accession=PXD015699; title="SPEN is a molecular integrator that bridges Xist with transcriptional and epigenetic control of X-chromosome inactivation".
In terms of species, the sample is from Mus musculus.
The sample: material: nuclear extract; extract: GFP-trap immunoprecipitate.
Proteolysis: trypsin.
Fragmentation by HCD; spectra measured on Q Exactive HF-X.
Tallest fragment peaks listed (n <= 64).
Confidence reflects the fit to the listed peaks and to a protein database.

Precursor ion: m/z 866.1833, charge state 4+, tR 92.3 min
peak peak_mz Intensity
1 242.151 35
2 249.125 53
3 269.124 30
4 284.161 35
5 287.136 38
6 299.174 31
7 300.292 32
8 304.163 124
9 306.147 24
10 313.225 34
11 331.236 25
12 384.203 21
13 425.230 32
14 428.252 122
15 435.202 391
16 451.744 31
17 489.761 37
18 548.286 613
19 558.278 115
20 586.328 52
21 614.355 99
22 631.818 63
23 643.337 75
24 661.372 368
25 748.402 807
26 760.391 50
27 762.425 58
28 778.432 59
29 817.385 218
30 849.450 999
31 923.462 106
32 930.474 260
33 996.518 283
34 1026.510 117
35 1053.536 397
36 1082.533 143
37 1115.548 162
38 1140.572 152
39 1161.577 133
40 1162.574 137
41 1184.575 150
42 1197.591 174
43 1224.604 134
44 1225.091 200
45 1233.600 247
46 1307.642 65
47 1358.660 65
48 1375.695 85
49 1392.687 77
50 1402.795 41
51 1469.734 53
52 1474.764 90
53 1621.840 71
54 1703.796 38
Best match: KLADQCTGLQGFLVFHSFGGGTGSGFTSLLMER
Estimated confidence: 0.99
Mods: none | Mass error: +3.8 ppm | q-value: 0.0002 | Neutral mass: 3460.704 Da | Order not fixed by the main ion series: K1-A3, Q5-G8, Q10-G11, F18-G21, E32-R33
Peak assignments:
849.45: y7
748.40: y6
548.29: y4
1053.54: y9
435.20: y3
661.37: y5
996.52: y8
930.47: b9
1233.60: b25 2+
817.39: b8
1225.09: b25-NH3 2+
1197.59: y11
1115.55: b11
1140.57: y10
1082.53: b21 2+
1224.60: b25-H2O 2+
1161.58: b23 2+
304.16: y2
428.25: b4
558.28: b11 2+
923.46: b17 2+
1474.76: b14
1375.70: b13
1621.84: b15
1358.66: b13-NH3
631.82: b12 2+
249.13: internal FT
287.14: y2-NH3
1703.80: y17
489.76: y8-H2O 2+
242.15: internal LQ
313.23: b3
425.23: y7 2+
299.17: internal GLQ
306.15: internal GFT
384.20: internal VFH